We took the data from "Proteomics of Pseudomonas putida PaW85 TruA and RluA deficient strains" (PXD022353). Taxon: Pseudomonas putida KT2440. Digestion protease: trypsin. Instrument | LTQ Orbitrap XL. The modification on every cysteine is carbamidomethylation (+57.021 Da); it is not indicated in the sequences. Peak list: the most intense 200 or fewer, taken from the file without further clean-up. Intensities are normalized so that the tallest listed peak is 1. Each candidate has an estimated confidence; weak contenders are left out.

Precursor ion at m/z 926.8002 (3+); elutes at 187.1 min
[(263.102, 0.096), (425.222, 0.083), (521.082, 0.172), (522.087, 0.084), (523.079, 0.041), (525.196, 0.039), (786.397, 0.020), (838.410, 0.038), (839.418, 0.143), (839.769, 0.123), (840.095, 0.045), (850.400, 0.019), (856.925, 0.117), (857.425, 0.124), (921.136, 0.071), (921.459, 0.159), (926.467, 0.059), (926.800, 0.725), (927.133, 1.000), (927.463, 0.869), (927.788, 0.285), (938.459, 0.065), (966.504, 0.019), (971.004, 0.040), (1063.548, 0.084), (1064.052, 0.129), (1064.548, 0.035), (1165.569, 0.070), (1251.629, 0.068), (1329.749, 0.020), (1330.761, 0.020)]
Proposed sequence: FDFDKSVVKPNSYGDIKNLADFMK (0.90)
Molecular formula: C127H192N30O38S
Share of listed intensity explained: 72%
Bond coverage: 10 of 23
From protein: Outer membrane porin F (oprF, Q88L46)
Location: 238-261
Annotation: y3 425.222; y7 838.410; y8 966.504; y11 1251.629; y15²⁺ 856.925; y19²⁺ 1063.548; b2 263.102; b4 525.196; b8 938.459; b15²⁺ 850.400; prec³⁺ 926.800; y15²⁺ iso1 857.425; prec³⁺ iso1 927.133; prec³⁺ iso2 927.463; y19²⁺ iso1 1064.052; y19²⁺ iso2 1064.548